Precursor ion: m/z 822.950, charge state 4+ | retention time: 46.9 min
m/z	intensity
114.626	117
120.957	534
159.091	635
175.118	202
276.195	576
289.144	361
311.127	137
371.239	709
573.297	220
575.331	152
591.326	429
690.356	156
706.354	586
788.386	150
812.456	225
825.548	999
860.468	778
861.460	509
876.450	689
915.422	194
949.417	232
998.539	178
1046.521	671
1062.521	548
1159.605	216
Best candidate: QETMQTTLIVLAVSIVMALALWGIDGIM(+15.99)VR
Reliability: 0.60
Could also be: none of these 0.40
Observed mass: 3287.771 Da
Identified fragments:
| m/z | ion |
|---|---|
| 159.091 | immonium W |
| 175.118 | y1 |
| 591.326 | y5 |
| 706.354 | y6 |
| 812.456 | y8-CH4SO |
| 876.450 | y8 |
| 915.422 | b8-H2O |
| 998.539 | y9-CH4SO |
| 1046.521 | b9 |
| 1062.521 | y9 |

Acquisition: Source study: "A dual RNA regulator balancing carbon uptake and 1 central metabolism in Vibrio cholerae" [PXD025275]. Source organism: Vibrio cholerae O1 biovar El Tor str. N16961. The sample: material: cell lysate immunoprecipitate; genotype: wild type with empty vector control; treatment: anti-FLAG pull-down; medium: LB; time: mid-log phase. Peptides were produced with trypsin as the protease. The peptide ions were fragmented by HCD; the mass spectrometer was Q Exactive Plus.